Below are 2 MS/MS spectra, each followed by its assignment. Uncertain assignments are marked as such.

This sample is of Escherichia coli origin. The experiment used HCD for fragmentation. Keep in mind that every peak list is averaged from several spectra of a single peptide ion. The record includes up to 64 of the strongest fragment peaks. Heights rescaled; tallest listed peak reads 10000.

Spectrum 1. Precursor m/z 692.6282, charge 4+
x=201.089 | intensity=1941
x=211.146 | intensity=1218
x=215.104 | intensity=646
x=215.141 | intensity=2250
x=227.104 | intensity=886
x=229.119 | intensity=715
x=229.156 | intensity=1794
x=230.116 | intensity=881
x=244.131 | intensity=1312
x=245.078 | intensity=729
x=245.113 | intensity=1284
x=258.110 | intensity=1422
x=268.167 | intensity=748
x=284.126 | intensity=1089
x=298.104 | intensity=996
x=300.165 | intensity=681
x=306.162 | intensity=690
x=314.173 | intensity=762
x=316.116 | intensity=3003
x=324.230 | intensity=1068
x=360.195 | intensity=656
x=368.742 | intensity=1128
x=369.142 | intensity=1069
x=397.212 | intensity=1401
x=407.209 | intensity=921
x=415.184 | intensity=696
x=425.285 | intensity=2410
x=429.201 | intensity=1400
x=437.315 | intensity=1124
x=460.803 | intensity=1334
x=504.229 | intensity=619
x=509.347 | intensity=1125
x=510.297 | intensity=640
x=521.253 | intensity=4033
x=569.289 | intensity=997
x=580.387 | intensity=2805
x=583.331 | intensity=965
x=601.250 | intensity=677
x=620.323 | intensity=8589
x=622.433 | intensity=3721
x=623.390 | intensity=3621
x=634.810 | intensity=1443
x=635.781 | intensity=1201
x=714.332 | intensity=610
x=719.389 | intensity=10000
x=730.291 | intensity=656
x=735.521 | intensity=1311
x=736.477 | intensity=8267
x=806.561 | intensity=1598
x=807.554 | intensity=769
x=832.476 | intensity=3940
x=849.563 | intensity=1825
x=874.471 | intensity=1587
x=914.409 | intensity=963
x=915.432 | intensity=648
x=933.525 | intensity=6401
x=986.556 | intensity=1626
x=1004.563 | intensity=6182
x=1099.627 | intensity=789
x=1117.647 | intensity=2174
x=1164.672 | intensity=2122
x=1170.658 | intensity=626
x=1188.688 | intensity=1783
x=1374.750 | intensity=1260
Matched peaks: {"y2 +MR": 306.16, "y3 +T": 407.21, "y4 +N": 521.25, "y5 +V": 620.32, "y6 +V": 719.39, "y7 +L": 832.48, "y8 +T": 933.53, "y9 +A": 1004.56, "y10 +L": 1117.65, "y11 +A": 1188.69, "y13 +GE": 1374.75, "b6": 580.39, "b8 +II": 806.56, "b11^2 +AE(+43.99)D": 583.33, "y4-NH3": 504.23, "y9-H2O": 986.56, "y10-H2O": 1099.63, "int(EA)": 201.09, "int(PL)": 211.15, "int(DV)": 215.10, "int(TL)": 215.14, "int(VE)": 229.12, "int(AE(+43.99))": 245.08, "int(GEA)": 258.11, "int(EGE-H2O)": 298.10, "int(EAL)": 314.17, "int(EGE)": 316.12, "int(PLL)": 324.23, "int(VEGE)": 415.18, "int(PLLI)": 437.32, "b8 M+1": 807.55}
Proposed sequence: AGKPLLIIAE(+43.99)DVEGEALATLVVNTMR - 80%; AGKPLLIIAEDVE(+43.99)GEALATLVVNTMR - 15%
From protein: Chaperonin GroEL (groEL, P0A6F5)

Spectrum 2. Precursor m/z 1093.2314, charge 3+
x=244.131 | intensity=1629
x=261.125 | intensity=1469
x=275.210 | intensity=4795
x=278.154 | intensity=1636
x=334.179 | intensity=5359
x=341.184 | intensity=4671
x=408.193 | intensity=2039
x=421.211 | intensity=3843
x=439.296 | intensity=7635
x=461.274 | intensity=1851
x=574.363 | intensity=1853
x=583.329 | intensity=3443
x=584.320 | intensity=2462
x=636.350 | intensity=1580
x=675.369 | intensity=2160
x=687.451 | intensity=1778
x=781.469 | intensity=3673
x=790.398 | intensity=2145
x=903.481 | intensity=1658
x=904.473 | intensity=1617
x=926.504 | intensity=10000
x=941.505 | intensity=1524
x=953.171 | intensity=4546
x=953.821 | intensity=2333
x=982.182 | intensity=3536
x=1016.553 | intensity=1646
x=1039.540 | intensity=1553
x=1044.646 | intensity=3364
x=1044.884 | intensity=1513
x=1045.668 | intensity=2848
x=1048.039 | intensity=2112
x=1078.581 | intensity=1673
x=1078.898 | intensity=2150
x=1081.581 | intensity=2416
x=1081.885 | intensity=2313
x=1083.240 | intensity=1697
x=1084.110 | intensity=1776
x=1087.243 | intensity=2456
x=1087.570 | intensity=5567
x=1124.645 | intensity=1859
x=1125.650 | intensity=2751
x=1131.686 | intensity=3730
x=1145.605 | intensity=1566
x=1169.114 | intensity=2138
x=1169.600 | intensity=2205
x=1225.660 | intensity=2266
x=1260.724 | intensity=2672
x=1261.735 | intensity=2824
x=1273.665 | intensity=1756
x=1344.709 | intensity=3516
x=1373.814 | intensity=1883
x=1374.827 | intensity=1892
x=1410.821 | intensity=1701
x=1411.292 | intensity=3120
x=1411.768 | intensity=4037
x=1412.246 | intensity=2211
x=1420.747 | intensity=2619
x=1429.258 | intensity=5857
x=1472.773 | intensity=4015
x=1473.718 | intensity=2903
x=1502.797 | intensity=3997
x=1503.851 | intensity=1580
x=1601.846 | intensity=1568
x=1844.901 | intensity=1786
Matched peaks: {"y2 +KK": 275.21, "y4 +AD": 461.27, "y5 +L": 574.36, "y6 +L": 687.45, "y9 +PFI": 1044.65, "y10 +S": 1131.69, "y11 +E": 1260.72, "y12 +L": 1373.81, "y19^2": 1048.04, "y21^2 +NK": 1169.11, "y22^2 +I": 1225.66, "y25^2 +PYF": 1429.26, "y26^2 +S": 1472.77, "y26^3": 982.18, "b3 +GYL": 334.18, "b4 +S": 421.21, "y19-NH3^2": 1039.54, "y25-NH3^2": 1420.75, "y28-H2O^2": 1601.85, "precursor-H2O^3": 1087.24, "precursor-NH3^3": 1087.57, "int(PYF)": 408.19, "y21^2 M+1": 1169.60, "y11 M+1": 1261.74, "y12 M+1": 1374.83}
Proposed sequence: GYLSPYFINKPETGAVELESPFILLADKK and a potassium ion in place of a proton (+37.956 Da), position not fixed by the fragments - 99%
From protein: Chaperonin GroEL (groEL, P0A6F5)